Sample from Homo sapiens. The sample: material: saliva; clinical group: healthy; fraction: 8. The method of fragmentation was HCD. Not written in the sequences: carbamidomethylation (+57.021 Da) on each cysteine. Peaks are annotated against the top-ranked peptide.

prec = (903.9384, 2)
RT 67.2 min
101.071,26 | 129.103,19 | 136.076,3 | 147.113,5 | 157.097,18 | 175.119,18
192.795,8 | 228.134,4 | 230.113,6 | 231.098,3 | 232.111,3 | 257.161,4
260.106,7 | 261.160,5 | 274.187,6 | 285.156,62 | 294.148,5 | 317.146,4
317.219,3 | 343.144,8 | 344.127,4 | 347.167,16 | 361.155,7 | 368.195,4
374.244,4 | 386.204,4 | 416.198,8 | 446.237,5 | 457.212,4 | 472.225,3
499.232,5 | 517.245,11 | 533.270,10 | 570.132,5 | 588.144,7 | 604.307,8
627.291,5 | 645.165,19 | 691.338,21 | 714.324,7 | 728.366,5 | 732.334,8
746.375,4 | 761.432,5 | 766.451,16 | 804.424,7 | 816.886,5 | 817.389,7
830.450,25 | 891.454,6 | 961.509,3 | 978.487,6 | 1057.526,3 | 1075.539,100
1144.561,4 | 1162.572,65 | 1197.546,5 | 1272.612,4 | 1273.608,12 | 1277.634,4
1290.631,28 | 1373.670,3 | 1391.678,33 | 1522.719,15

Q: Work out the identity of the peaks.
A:
m/z 175.119: y1 +R
m/z 347.167: y3 +GD
m/z 446.237: y4 +V
m/z 533.270: y5 +S
m/z 604.307: y6 +A
m/z 691.338: y7 +S
m/z 804.424: y8 +L
m/z 891.454: y9 +S
m/z 978.487: y10 +S
m/z 1075.539: y11 +P
m/z 1162.572: y12 +S
m/z 1290.631: y13 +Q
m/z 1391.678: y14 +T
m/z 1522.719: y15 +M
m/z 157.097: b1 +[Carbamyl]-I
m/z 285.156: b2 +Q
m/z 416.198: b3 +M
m/z 517.245: b4 +T
m/z 732.334: b6 +QS
m/z 1057.526: y11-18
m/z 1144.561: y12-18
m/z 1272.612: y13-18
m/z 1273.608: y13-17
m/z 1373.670: y14-18
m/z 816.886: y16-18(2+)
m/z 499.232: b4-18
m/z 627.291: b5-18
m/z 714.324: b6-18
m/z 129.103: a1
m/z 257.161: a2
m/z 230.113: internal TQ
m/z 232.111: internal QM-28
m/z 260.106: internal QM
m/z 317.146: internal TQS
m/z 343.144: internal QMT-18
m/z 361.155: internal QMT
m/z 101.071: immonium Q
m/z 817.389: y16-18(2+)+i

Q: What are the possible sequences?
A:
1) [Carbamyl]-IQMTQSPSSLSASVGDR, 99%